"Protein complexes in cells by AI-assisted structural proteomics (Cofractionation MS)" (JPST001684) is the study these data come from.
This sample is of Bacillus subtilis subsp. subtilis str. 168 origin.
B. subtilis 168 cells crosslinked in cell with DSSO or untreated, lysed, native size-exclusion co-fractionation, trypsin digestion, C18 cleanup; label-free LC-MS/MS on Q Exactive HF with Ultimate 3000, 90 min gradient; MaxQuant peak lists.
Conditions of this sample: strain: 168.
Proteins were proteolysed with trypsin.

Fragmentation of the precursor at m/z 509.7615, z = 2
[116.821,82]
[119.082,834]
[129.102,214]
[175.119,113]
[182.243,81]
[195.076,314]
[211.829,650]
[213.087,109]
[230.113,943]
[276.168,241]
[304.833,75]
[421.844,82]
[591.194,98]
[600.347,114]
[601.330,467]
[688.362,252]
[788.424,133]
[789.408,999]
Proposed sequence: TQTSPVQ[+0.9840]TR
Estimated confidence: probable, 95%
Modifications: deamidation on Q7; Theoretical neutral mass: 1017.5091 Da; Matched intensity: 54%; Cleavages seen: 5 of 8; Species: Bacillus subtilis; Neutral mass: 1017.508 Da
Annotated peaks: 175.119 -> y1; 276.168 -> y2; 601.330 -> y5; 688.362 -> y6; 789.408 -> y7; 230.113 -> b2; 213.087 -> b2-NH3